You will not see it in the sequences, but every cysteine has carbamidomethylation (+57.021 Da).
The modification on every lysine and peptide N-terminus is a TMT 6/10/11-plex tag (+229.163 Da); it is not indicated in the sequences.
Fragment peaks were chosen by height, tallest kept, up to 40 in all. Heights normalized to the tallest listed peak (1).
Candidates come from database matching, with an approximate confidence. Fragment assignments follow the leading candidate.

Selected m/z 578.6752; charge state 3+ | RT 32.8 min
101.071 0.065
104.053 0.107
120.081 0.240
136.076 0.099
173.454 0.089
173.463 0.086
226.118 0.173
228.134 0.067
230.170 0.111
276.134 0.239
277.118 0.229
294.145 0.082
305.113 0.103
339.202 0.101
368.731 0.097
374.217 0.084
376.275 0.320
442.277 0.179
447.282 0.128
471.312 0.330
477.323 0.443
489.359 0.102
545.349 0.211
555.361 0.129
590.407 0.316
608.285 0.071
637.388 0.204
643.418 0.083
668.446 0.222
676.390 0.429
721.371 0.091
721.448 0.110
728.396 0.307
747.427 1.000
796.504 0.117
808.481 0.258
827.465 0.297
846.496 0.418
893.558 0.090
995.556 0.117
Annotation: 376.28 [y1 +K] | 477.32 [y2 +T] | 590.41 [y3 +L] | 721.45 [y4 +M] | 808.48 [y5 +S] | 471.31 [b2 +QI] | 728.40 [b4 +PC] | 827.47 [b5 +V] | 995.56 [b7-H2O] | 101.07 [immonium Q] | 104.05 [immonium M] | 230.17 [intact tag]
Interpretation: QIPCVVSMLTK (confidence 0.99)
Modifications: only the fixed ones
Calculated mass: 1732.9985 Da
Error: +3.0 ppm
Organism: Homo sapiens
Measured neutral mass: 1733.004 Da
Residues whose order the peaks leave open: Q1-I2, P3-C4

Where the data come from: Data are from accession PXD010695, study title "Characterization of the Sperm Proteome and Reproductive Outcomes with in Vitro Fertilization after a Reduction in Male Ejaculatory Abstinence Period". The sample is from Homo sapiens. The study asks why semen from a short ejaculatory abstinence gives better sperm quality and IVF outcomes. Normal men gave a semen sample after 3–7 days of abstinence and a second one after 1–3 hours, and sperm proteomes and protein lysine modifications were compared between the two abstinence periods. Sample details: material: sperm from semen; clinical group: normal. Cleavage enzyme: trypsin. The fragmentation method was HCD, and the measurements were made on Orbitrap Fusion.